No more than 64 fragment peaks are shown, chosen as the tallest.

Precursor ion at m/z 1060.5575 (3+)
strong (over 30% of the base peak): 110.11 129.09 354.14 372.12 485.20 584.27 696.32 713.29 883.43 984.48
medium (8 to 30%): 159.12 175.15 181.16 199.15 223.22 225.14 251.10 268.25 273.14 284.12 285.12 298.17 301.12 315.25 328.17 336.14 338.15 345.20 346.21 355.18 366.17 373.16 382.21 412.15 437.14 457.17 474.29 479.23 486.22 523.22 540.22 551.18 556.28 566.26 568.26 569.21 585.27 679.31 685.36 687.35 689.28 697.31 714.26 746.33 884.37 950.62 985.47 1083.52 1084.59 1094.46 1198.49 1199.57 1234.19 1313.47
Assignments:
m/z 175.15: y1
m/z 345.20: y3
m/z 474.29: y4
m/z 687.35: y6
m/z 883.43: y8
m/z 984.48: y9
m/z 1083.52: y10
m/z 1198.49: y11
m/z 1313.47: y12
m/z 950.62: y17 2+
m/z 696.32: y18 3+
m/z 1234.19: y22 2+
m/z 372.12: b3
m/z 485.20: b4
m/z 584.27: b5
m/z 713.29: b6
m/z 1094.46: b10
m/z 328.17: y3-NH3
m/z 354.14: b3-H2O
m/z 566.26: b5-H2O
m/z 685.36: a6
m/z 457.17: y4-NH3 or a4
m/z 556.28: y5-NH3 or a5
m/z 110.11: imm. H
m/z 159.12: imm. W
m/z 355.18: b3-H2O 13C
m/z 373.16: b3 13C
m/z 486.22: b4 13C
m/z 585.27: b5 13C
m/z 714.26: b6 13C
m/z 884.37: y8 13C
m/z 985.47: y9 13C
m/z 1084.59: y10 13C
m/z 1199.57: y11 13C
Candidate sequences:
#1 FSHLVEPGLNWKPTFIDDVTPVNVEAVR [very high]
PTMs: none; Molecular formula: C147H223N37O42; Calculated monoisotopic mass: 3178.6451 Da; Explained intensity: 68%; Backbone bonds with an ion: 15 of 27; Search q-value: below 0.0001

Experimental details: Source organism: Salmonella phage SPN3US. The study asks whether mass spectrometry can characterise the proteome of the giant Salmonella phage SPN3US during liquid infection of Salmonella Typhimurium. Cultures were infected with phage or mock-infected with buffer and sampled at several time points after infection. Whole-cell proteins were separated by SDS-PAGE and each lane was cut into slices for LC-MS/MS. Sample conditions: material: cells; medium: M9CA medium with glucose. Protease for the digest: trypsin. The data come from Orbitrap Fusion Lumos. Expect fragment mass errors of up to 0.5 m/z.